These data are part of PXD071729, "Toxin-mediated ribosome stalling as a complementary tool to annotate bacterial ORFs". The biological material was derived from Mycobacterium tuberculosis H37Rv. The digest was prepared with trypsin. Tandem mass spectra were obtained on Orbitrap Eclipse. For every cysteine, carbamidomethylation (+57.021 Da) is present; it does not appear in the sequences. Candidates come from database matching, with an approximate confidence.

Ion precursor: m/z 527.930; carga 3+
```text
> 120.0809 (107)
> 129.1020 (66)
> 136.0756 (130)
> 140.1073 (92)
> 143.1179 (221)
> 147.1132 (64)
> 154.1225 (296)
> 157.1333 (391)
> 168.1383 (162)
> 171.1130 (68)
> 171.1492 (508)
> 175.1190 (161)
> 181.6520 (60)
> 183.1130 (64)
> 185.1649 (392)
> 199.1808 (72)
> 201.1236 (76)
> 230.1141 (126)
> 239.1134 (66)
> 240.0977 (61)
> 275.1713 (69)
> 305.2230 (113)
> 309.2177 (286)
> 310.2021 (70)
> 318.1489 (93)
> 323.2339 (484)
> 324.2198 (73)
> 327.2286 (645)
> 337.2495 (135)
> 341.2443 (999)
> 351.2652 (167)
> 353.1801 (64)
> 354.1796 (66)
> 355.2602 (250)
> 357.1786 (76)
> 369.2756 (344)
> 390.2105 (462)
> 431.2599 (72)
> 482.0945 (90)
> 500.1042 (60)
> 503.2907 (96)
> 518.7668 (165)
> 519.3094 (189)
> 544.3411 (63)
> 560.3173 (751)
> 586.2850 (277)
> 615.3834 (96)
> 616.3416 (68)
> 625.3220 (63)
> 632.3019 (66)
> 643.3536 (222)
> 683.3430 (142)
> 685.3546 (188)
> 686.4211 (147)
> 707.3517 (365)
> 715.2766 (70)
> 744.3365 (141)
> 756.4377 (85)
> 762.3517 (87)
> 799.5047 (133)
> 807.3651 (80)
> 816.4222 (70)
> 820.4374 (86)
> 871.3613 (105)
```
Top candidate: GIM(ox)SGAGTALM(ox)GIGSAR
Confidence: confident
Chemical formula: C63H112N20O23S2; Theoretical neutral mass: 1580.7651 Da; Share of listed intensity explained: 26%; Backbone bonds with an ion: 8 of 16; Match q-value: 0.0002; Protein: Cell division protein FtsZ (ftsZ, P9WN95); Protein's organism: Mycobacterium tuberculosis; Measured neutral mass: 1580.768 Da; Stretches of unproven order: G1-I2, S4-A9, G14-A16
Fragment annotation: y1 = 175.1190 | y4 = 390.2105 | y5 = 503.2907 | y6 = 560.3173 | y7 = 707.3517 | y7(2+) = 354.1796 | y8 = 820.4374 | b2 = 171.1130 | b3 = 318.1489 | b9 = 762.3517 | y7-CH4SO = 643.3536 | y8-CH4SO = 756.4377 | b9-H2O = 744.3365 | a2 = 143.1179 | int AGT = 230.1141